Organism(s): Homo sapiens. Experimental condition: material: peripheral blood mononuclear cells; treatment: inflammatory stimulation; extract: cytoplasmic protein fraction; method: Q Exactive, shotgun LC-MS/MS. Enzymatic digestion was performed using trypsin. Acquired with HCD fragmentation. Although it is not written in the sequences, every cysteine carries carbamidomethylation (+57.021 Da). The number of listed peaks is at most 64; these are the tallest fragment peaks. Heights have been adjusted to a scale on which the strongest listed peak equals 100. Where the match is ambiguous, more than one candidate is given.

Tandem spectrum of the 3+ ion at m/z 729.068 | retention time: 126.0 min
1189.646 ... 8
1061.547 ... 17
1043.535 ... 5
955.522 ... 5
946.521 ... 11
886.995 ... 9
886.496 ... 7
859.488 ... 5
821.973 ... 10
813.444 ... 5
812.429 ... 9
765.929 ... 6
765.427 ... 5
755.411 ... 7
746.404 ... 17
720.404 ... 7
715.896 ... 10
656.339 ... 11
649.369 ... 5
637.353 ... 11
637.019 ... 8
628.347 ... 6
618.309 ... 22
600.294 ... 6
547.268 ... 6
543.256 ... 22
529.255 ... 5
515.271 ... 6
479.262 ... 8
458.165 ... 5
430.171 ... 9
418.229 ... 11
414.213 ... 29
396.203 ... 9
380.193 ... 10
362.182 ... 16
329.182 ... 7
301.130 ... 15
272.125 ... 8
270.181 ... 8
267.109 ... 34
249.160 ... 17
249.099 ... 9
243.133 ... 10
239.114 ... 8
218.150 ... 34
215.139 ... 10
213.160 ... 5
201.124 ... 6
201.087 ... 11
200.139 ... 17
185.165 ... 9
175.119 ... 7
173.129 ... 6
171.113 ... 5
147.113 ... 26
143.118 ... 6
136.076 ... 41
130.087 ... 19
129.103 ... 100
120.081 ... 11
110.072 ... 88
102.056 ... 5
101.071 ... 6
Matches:
* LYHELVGLAKDSLKAEAEAK: 99%
Formula: C98H161N25O31
Calculated mass: 2184.1790 Da
Bond coverage: 16 of 19
Organism: Homo sapiens
Measured neutral mass: 2184.182 Da
Stretches of unproven order: L1-Y2, L8-A9, A17-E18
Explained peaks: 129.103 y1-H2O, 110.072 Imm-H, 136.076 Imm-Y, 267.109 HE internal, 218.150 y2, 414.213 b3, 147.113 y1, 543.256 b4, 618.309 y6, 130.087 y1-NH3, 200.139 y2-H2O, 249.160 a2, 1061.547 y10, 746.404 y7, 362.182 HEL-H2O internal, 301.130 YH internal, 637.353 y18(3+) M+1, 201.087 AE internal, 418.229 y4, 946.521 y9, 656.339 b5, 215.139 EL-CO internal, 715.896 y14(2+), 243.133 EL internal, 380.193 HEL internal, 821.973 y16(2+), 812.429 b7, 249.099 HE-H2O internal, 185.165 LV-CO internal, 430.171 YHE internal, 396.203 b3-H2O, 886.995 y17(2+) M+1, 239.114 HE-CO internal, 1189.646 y11, 637.019 y18(3+), 272.125 AEA internal, 479.262 HELV internal, 270.181 LVG internal, 886.496 y17(2+), 329.182 y3-H2O, 720.404 b13(2+), 755.411 b6, 765.929 y15(2+) M+1, 143.118 GL-CO internal, 201.124 y2-NH3, 628.347 a5, 547.268 y5, 600.294 y6-H2O, 765.427 y15(2+), 859.488 y8, 1043.535 y10-H2O, 213.160 LV internal, 102.056 Imm-E, 171.113 GL internal